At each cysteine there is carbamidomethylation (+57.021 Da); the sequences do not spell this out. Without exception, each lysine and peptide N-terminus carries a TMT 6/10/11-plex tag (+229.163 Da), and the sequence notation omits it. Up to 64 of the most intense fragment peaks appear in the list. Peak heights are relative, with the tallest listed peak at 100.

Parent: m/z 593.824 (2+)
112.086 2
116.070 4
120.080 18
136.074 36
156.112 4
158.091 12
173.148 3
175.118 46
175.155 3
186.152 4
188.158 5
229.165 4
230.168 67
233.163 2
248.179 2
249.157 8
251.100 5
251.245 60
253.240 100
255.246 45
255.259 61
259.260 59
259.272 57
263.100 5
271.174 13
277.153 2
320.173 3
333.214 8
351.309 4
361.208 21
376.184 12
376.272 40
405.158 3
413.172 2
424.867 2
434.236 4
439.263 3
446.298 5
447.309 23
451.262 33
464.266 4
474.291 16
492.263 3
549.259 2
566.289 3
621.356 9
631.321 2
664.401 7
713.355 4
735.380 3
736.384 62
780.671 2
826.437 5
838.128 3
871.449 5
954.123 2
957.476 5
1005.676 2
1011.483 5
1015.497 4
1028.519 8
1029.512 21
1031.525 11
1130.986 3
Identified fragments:
mz,ion
112.086,immonium R-NH3
120.080,immonium F
136.074,immonium Y
158.091,y1-NH3
175.118,y1
230.168,cleaved tag
271.174,y2-NH3
333.214,a1
361.208,b1
376.184,int LFD
434.236,y3-NH3
446.298,a2
451.262,y3
474.291,b2
549.259,y4-NH3
566.289,y4
621.356,b3
713.355,y5
736.384,b4
826.437,y6
Plausible peptides:
- MLFDYLR | firm
Calculated monoisotopic mass: 1185.6419 Da; Backbone bonds with an ion: 5 of 6; Taxon: Mytilus galloprovincialis

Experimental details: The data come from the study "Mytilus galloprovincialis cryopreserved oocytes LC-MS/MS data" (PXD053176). Material from Mytilus galloprovincialis was analysed. Recorded for this sample: material: oocytes; multiplexed conditions: seawater control, DMSO 1.5 M, ethylene glycol 1.5 M, each cryoprotectant with flash freezing or monitored slow freezing; fraction: 7. The proteins underwent trypsin digestion. Instrument used: LTQ Orbitrap Elite.